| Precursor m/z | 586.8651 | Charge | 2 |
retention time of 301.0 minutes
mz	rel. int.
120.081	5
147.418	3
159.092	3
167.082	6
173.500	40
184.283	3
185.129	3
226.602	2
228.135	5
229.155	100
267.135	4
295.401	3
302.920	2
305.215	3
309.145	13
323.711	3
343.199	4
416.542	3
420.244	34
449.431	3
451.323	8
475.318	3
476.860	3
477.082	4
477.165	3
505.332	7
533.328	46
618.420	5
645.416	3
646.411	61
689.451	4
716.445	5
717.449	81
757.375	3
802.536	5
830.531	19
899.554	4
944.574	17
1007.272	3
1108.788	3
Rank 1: (+304.21)-DIIALNPL (confident)
Elemental formula: C48[13C]7H94N10[15N]2O15 | Precursor mass error: +1.6 ppm | Matched intensity: 75% | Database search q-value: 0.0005 | Measured neutral mass: 1171.716 Da | Cleavage: one end was not made by the enzyme
Fragment annotation:
185.129 IA internal
228.135 LN internal
229.155 y2
305.215 whole tag
343.199 y3
420.244 b1
505.332 a2
533.328 b2
618.420 a3
646.411 b3
689.451 a4
717.449 b4
802.536 a5
830.531 b5
944.574 b6

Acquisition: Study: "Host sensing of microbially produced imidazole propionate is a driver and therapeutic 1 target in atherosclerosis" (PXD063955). This one is from Mus musculus. Protease: trypsin. For these measurements the instrument was Orbitrap Fusion and fragmentation was done by HCD.